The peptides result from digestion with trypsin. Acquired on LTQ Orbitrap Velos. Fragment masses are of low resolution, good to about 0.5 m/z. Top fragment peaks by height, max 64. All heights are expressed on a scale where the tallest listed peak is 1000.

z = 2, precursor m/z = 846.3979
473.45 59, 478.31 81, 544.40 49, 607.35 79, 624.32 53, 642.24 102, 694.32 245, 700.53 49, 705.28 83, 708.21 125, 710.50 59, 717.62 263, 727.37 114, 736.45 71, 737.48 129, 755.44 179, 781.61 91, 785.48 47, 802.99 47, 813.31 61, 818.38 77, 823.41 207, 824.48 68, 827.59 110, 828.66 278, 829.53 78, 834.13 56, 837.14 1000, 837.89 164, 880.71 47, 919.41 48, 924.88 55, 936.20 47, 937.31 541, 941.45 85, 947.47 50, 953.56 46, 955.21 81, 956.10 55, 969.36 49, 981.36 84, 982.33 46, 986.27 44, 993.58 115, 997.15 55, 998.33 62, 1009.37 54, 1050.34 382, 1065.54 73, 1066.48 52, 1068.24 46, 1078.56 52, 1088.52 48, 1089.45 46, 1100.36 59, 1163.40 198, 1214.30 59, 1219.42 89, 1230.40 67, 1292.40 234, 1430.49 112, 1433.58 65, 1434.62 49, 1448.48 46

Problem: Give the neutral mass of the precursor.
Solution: It is 1690.781 Da, since (m/z − 1.00728) × 2 gives that value.

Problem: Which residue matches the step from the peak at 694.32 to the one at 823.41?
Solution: A residue mass of 129.04, that of glutamate (E), matches the observed gap of 129.09.

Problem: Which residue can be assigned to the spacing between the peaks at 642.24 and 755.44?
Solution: Taking the difference yields 113.20, in agreement with leucine or isoleucine (L/I), residue mass 113.08.

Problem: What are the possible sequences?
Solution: GWGVELLNESETDSR, very high, 99%

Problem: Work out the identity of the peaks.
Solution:
478.31	y4
607.35	y5 +E
694.32	y6 +S
823.41	y7 +E
937.31	y8 +N
1050.34	y9 +L
1163.40	y10 +L
1292.40	y11 +E
1448.48	y13 +GV
642.24	b6
755.44	b7 +L
998.33	b9 +NE
1214.30	b11 +SE
1430.49	b13 +TD
919.41	y8-H2O
624.32	b6-H2O
737.48	b7-H2O
981.36	b9-NH3
727.37	a7
837.14	p-H2O++
824.48	y7 iso1
982.33	b9-NH3 iso1

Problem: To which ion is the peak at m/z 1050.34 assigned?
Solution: For m/z 1050.34, the assignment is y9: the last 9 residues (LNESETDSR), charge 1+.

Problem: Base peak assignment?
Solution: m/z 837.14 is due to p-H2O++, that is, the whole peptide after loss of water.

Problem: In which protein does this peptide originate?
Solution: Nuclear protein MDM1 (BEMITA_LOCUS89, A0AAI8Y5X9), residues 189 to 203.

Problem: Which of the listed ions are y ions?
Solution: y4, y5, y6, y7, y8, y9, y10, y11 and y13.